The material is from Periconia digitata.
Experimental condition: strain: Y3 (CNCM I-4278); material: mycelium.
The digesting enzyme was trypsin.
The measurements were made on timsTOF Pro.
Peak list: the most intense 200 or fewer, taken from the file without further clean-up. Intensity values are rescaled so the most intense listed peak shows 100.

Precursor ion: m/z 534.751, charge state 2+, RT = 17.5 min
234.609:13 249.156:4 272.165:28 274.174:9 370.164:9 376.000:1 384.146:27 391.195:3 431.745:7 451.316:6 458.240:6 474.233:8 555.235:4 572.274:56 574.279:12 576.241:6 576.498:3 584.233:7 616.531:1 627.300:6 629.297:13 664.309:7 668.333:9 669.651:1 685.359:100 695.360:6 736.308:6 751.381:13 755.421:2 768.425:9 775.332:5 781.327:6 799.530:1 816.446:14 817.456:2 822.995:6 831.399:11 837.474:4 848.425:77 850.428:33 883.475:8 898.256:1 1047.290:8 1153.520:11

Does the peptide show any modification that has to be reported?
No, nothing to report.

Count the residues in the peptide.
Peptide length = 9 residues.

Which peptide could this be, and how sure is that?
GYYLNADPR - confident, 99%

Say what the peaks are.
391.20: internal-YLN, 458.24: y_4, 572.27: y_5, 664.31: b_6-H2O, 668.33: y_6-NH3, 685.36: y_6, 831.40: y_7-NH3, 848.43: y_7

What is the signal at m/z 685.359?
m/z 685.359 is labelled y_6, which refers to the last 6 residues (LNADPR), charge 1+.

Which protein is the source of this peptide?
Chitin biosynthesis protein CHS5 (PDIGIT_LOCUS12456, A0A9W4UR74), residues 248 to 256.

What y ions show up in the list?
y4, y5, y6 and y7.

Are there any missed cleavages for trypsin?
Zero missed sites.